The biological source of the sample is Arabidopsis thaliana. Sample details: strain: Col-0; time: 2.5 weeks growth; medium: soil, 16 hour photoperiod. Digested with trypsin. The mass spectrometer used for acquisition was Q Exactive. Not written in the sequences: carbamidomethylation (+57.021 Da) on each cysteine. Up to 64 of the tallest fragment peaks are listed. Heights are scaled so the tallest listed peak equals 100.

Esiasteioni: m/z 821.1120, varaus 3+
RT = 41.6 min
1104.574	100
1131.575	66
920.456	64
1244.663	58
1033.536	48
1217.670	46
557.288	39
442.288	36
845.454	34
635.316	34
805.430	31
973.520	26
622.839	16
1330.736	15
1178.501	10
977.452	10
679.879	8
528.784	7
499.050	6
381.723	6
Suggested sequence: RSVYEPLQTGLIAIDSM(+31.99)IPIGR - 40%
Fragment matches:
1104.574	100 y10+
1131.575	66 b10+
920.456	64 y8+
1244.663	58 b11+
1033.536	48 y9+
1217.670	46 y11+
557.288	39 b10-H2O++
442.288	36 unknown
845.454	34 b7+
635.316	34 b5+
805.430	31 y7+
973.520	26 b8+
622.839	16 b11++
1330.736	15 y12+
1178.501	10 unknown
977.452	10 unknown
679.879	8 unknown
528.784	7 b9-H2O++
499.050	6 unknown
381.723	6 unknown